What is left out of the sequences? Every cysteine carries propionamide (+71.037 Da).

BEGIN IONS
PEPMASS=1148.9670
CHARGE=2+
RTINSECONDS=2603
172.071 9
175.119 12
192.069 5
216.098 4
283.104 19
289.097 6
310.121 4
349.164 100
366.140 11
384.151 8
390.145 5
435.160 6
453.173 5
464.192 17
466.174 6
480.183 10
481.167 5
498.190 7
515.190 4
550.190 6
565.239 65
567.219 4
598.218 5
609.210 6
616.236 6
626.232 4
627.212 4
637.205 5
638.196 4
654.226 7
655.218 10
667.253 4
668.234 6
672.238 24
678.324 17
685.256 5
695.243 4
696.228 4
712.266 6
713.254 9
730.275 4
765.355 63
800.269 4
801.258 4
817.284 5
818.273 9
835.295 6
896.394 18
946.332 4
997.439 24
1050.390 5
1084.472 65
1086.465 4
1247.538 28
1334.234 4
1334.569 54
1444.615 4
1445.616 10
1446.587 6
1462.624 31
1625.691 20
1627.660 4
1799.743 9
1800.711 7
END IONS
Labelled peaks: [(175.12, "y_1"), (349.16, "y_2"), (464.19, "y_3"), (565.24, "y_4"), (678.32, "y_5"), (765.36, "y_6"), (896.39, "y_7"), (997.44, "y_8"), (1084.47, "y_9"), (1247.54, "y_10"), (1334.57, "y_11"), (1462.62, "y_12"), (1625.69, "y_13"), (1799.74, "y_14"), (172.07, "b_2"), (283.10, "b_3"), (384.15, "b_4"), (498.19, "b_5"), (672.24, "b_6"), (835.30, "b_7"), (1050.39, "b_9"), (1444.62, "y_12-H2O"), (1445.62, "y_12-NH3"), (366.14, "b_4-H2O"), (480.18, "b_5-H2O"), (481.17, "b_5-NH3"), (654.23, "b_6-H2O"), (655.22, "b_6-NH3"), (817.28, "b_7-H2O"), (818.27, "b_7-NH3"), (946.33, "b_8-NH3"), (216.10, "int. TN"), (289.10, "int. NC"), (390.15, "int. TNC"), (466.17, "int. CYQ")]
Likeliest peptide: NGQ[-17.0265]TNCYQSYSTMSITDCR
Est. probability: 65%
Next best: N[-17.0265]GQTNCYQSYSTMSITDCR (prob. 10%)

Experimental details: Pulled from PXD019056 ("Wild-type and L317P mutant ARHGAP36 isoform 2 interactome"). The sample was sourced from Mus musculus. enzyme=trypsin.